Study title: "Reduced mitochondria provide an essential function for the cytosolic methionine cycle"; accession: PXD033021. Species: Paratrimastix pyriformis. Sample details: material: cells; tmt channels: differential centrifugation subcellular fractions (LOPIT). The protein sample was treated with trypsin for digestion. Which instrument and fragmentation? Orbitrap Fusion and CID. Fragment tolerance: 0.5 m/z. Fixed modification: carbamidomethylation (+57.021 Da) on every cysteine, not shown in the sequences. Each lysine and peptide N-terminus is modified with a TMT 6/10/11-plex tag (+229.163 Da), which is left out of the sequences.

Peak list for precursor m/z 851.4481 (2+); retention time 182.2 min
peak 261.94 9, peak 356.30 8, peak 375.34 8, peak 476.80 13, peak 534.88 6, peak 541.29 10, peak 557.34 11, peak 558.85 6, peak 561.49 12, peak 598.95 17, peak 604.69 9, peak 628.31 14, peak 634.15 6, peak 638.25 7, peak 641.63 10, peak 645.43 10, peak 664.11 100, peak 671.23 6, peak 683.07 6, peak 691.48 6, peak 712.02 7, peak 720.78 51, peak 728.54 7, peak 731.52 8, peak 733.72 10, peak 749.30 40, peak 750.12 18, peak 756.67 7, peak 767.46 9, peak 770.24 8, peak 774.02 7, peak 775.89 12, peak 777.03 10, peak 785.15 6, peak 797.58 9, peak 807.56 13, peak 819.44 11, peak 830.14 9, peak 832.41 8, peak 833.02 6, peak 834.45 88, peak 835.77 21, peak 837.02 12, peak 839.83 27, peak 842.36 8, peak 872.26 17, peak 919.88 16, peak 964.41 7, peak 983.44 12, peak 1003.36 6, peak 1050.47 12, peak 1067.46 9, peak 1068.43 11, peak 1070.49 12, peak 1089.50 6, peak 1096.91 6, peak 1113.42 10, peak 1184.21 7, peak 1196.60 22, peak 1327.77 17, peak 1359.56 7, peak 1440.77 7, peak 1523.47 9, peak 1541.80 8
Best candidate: LWVDEPVQMIGW (90%)
Monoisotopic mass: 1700.8799 Da; Precursor mass error: +1.0 ppm; Explained intensity: 17%; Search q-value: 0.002
Assignments:
peak 261.94 9 y2+, peak 356.30 8 ?, peak 375.34 8 y3+, peak 476.80 13 ?, peak 534.88 6 ?, peak 541.29 10 ?, peak 557.34 11 ?, peak 558.85 6 ?, peak 561.49 12 ?, peak 598.95 17 ?, peak 604.69 9 ?, peak 628.31 14 b3+, peak 634.15 6 y5+, peak 638.25 7 ?, peak 641.63 10 ?, peak 645.43 10 ?, peak 664.11 100 ?, peak 671.23 6 ?, peak 683.07 6 ?, peak 691.48 6 ?, peak 712.02 7 ?, peak 720.78 51 ?, peak 728.54 7 ?, peak 731.52 8 ?, peak 733.72 10 ?, peak 749.30 40 ?, peak 750.12 18 ?, peak 756.67 7 ?, peak 767.46 9 ?, peak 770.24 8 ?, peak 774.02 7 ?, peak 775.89 12 ?, peak 777.03 10 ?, peak 785.15 6 ?, peak 797.58 9 ?, peak 807.56 13 ?, peak 819.44 11 ?, peak 830.14 9 y7+, peak 832.41 8 ?, peak 833.02 6 ?, peak 834.45 88 ?, peak 835.77 21 ?, peak 837.02 12 ?, peak 839.83 27 ?, peak 842.36 8 precursor-H2O++, peak 872.26 17 b5+, peak 919.88 16 ?, peak 964.41 7 ?, peak 983.44 12 ?, peak 1003.36 6 ?, peak 1050.47 12 b7-H2O+, peak 1067.46 9 ?, peak 1068.43 11 b7+, peak 1070.49 12 ?, peak 1089.50 6 ?, peak 1096.91 6 ?, peak 1113.42 10 ?, peak 1184.21 7 ?, peak 1196.60 22 b8+, peak 1327.77 17 b9+, peak 1359.56 7 y11+, peak 1440.77 7 b10+, peak 1523.47 9 ?, peak 1541.80 8 ?